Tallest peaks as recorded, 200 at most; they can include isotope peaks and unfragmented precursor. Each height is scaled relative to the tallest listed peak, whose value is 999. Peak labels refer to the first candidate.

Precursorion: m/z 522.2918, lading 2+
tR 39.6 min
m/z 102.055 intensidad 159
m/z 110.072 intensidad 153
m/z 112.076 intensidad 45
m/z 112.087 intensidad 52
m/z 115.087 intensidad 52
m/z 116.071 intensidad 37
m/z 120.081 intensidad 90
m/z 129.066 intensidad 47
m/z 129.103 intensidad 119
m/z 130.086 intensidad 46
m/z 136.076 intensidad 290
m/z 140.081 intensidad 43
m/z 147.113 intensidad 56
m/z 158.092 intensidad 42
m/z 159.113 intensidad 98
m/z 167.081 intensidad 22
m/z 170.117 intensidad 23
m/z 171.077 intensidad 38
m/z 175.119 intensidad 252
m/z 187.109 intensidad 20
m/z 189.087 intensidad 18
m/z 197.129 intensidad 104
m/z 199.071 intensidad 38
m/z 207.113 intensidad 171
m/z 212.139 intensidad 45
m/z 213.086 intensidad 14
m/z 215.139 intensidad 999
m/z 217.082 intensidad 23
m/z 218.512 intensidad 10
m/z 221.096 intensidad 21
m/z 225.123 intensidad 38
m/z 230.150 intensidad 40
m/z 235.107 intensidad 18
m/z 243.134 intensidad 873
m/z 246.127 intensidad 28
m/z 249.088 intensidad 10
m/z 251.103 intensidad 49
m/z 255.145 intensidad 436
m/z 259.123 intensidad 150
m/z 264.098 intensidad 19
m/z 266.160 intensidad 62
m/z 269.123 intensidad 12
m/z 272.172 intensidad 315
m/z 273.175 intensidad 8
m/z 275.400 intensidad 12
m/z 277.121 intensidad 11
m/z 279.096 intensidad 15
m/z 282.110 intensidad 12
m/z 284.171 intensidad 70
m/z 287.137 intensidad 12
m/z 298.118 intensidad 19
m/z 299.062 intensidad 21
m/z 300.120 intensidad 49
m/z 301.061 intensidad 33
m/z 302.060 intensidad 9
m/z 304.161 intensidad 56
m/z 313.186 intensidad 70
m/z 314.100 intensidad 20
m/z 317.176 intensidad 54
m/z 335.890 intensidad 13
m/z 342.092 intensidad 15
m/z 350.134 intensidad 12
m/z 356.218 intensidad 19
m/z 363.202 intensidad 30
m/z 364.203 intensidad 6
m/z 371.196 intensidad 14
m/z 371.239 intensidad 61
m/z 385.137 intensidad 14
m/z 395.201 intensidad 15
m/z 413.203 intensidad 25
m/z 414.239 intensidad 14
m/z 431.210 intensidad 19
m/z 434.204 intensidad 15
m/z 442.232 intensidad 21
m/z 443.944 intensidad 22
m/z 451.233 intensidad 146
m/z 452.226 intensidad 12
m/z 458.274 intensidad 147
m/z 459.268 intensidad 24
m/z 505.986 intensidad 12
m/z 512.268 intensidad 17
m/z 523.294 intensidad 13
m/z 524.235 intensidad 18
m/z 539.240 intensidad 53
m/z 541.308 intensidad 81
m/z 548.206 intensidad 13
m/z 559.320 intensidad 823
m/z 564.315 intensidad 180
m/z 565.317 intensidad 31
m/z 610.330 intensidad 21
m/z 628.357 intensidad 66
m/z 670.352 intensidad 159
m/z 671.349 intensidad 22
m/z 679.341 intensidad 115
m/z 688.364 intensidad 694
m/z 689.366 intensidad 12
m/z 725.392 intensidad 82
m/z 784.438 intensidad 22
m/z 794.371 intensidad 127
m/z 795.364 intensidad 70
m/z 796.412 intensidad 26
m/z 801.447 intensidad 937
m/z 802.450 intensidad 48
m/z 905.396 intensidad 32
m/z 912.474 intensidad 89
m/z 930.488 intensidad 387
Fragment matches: y(1) +R 175.119, y(2) +P 272.172, y(3) +V 371.239, y(4) +S 458.274, y(5) +T 559.320, y(6) +E 688.364, y(7) +I 801.447, y(8) +E 930.488, b(2) +IE 243.134, b(3) +I 356.218, y(1)-NH3 158.092, y(2)-NH3 255.145, y(5)-H2O 541.308, y(6)-H2O 670.352, y(8)-H2O 912.474, b(2)-H2O 225.123, a(2) 215.139, SV-CO internal 159.113, TS-H2O internal 171.077, SV internal 187.109, TS internal 189.087, VP internal 197.129, immonium E 102.055, immonium R-NH3 112.087, y(2) M+1 273.175, y(6) M+1 689.366, y(7) M+1 802.450
First choice: IEIETSVPR
Chance of being right: 99%
Runners-up: none in contention
Mods: none | Theoretical neutral mass: 1042.5659 Da | Precursor error: +3.0 ppm | Intensity explained: 66% | Cleavages seen: 8 of 8 | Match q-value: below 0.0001 | Residues whose order the peaks leave open: none

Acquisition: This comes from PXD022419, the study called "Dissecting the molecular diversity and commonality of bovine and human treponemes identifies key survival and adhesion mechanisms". Sample details: material: cell pellet. Digestion enzyme: trypsin. MS instrument: Q Exactive.